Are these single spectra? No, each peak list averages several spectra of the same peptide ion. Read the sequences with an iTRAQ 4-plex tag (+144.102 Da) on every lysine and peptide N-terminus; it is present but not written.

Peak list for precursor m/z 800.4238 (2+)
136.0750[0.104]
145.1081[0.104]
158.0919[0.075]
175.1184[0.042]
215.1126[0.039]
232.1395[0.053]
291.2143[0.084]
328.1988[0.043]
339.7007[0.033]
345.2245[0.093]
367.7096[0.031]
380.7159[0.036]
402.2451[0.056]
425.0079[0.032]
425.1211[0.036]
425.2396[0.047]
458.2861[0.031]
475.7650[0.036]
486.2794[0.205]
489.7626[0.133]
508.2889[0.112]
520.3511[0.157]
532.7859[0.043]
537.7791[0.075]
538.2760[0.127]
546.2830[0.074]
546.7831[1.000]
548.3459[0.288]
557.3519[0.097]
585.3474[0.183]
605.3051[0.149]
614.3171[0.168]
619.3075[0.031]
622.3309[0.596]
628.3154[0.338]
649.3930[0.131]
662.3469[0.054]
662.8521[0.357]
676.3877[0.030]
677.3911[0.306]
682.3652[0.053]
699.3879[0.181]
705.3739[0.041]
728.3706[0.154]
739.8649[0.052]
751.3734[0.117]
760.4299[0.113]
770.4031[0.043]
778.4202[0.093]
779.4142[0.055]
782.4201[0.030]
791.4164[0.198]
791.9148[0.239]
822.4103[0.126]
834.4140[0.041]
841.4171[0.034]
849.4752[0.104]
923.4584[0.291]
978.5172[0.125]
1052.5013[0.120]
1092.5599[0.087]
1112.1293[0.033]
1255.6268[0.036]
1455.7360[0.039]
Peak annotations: [(175.1184, "y1 +R"), (232.1395, "y2 +G"), (345.2245, "y3 +L"), (508.2889, "y4 +Y"), (622.3309, "y5 +N"), (751.3734, "y6 +E"), (822.4103, "y7 +A"), (923.4584, "y8 +T"), (1052.5013, "y9 +E"), (662.8521, "y10++ +K"), (548.3459, "b2 +MK"), (677.3911, "b3 +E"), (849.4752, "b5 +TA"), (425.2396, "b5++"), (978.5172, "b6 +E"), (489.7626, "b6++"), (1092.5599, "b7 +N"), (546.7831, "b7++"), (1255.6268, "b8 +Y"), (628.3154, "b8++"), (158.0919, "y1-NH3"), (215.1126, "y2-NH3"), (328.1988, "y3-NH3"), (605.3051, "y5-NH3"), (760.4299, "b4-H2O"), (537.7791, "b7-H2O++"), (538.2760, "b7-NH3++"), (619.3075, "b8-H2O++"), (520.3511, "a2"), (649.3930, "a3"), (791.4164, "p-H2O++"), (791.9148, "p-NH3++"), (402.2451, "internal-KE"), (136.0750, "immonium Y"), (145.1081, "intact tag")]
Matches:
- MKETAENYLGR - 99%
Mods: only the fixed ones | Elemental formula: C63[13C]6H114N18[15N]2O21S | Calculated monoisotopic mass: 1598.8330 Da | Share of listed intensity explained: 75%

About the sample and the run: Species of origin: Plasmodium falciparum. The fragmentation method was HCD.